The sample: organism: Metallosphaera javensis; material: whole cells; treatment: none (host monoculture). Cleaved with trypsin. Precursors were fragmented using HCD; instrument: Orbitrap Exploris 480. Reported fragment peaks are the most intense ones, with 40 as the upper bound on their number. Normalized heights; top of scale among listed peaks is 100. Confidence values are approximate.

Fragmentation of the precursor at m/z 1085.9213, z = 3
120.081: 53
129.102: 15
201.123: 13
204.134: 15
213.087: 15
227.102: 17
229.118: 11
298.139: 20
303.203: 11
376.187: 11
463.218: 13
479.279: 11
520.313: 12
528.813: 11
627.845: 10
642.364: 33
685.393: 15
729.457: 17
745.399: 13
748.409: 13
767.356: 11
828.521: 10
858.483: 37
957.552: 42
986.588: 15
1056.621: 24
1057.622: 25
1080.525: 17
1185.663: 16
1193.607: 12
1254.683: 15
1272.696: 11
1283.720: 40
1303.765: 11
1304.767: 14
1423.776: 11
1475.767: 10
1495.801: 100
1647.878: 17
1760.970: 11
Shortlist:
1. KNIGNFAIVVESFLDIPDPEASAVALEIVGK - 0.99
Mods: none | Formula: C149H239N35O46 | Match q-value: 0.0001 | Precursor neutral mass: 3254.742 Da | Stretches of unproven order: K1-A7, F13-D15, P17-D18, P19-E20, S22-A23, A25-I28, G30-K31
Identified fragments: immonium F at 120.081, y1-H2O at 129.102, int(VE-CO) at 201.123, y2 at 204.134, int(PD) at 213.087, int(PE) at 227.102, int(VE) at 229.118, int(PEA) at 298.139, y3 at 303.203, int(FLD) at 376.187, int(VESF) at 463.218, b9++ at 479.279, y11-H2O++ at 520.313, b10++ at 528.813, b12-H2O++ at 627.845, y13++ at 642.364, y7 at 729.457, b7 at 745.399, y15++ at 748.409, y8 at 828.521, b8 at 858.483, b9 at 957.552, y10 at 986.588, b10 at 1056.621, y11 at 1057.622, b11 at 1185.663, b12-H2O at 1254.683, b12 at 1272.696, y13 at 1283.720, y15 at 1495.801, b15 at 1647.878, b16 at 1760.970